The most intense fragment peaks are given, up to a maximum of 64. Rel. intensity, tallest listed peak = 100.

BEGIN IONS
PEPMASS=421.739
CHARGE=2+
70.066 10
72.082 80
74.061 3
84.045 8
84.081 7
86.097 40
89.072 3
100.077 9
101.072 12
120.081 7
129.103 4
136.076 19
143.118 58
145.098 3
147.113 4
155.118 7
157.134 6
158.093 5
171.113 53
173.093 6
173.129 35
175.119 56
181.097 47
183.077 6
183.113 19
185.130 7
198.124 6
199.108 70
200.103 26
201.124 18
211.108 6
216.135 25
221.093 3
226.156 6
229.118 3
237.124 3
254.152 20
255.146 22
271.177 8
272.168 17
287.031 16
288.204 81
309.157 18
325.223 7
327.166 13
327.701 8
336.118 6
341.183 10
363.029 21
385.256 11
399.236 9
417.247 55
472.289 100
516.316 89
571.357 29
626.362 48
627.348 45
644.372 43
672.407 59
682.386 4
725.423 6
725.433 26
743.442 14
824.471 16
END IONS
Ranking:
#1 [Formyl]-VAQVEIR: 85%
Mods: formylation on the N-terminus | Protein match: Biotin carboxylase (SMACR_09567, A0A8S8ZG96) | Position in protein: 1438-1444 | Taxon: Sordaria macrospora | Observed mass: 841.463 Da | Residues whose order the peaks leave open: V1-A2
Annotated peaks:
V immonium	72.082
E-H2O immonium	84.045
L/I immonium	86.097
a1+	100.077
Q immonium	101.072
y1-NH3+	158.093
a2+	171.113
y1+	175.119
b2-H2O+	181.097
b2+	199.108
int AQ	200.103
int VE-CO	201.124
int VE-H2O	211.108
int VE	229.118
y2-NH3+	271.177
y2+	288.204
b3-H2O+	309.157
b3+	327.166
y3-H2O+	399.236
y3+	417.247
y4+	516.316
y5-H2O+	626.362
y5-NH3+	627.348
y5+	644.372

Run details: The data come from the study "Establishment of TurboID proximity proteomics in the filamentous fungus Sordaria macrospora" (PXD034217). The analysed material came from Sordaria macrospora. Experimental condition: material: mycelium; medium: Sordaria Westergaard's medium with 50 nM biotin and 40 mg/L arginine; time: 4 days growth; treatment: biotin boost 10 µM, 30 min; extract: biotin affinity purification (Strep-Tactin). Protein digestion was performed with trypsin. The data come from Q Exactive HF. These are deconvoluted peaks, so an ion of higher charge, the precursor included, can appear at its 1+ m/z.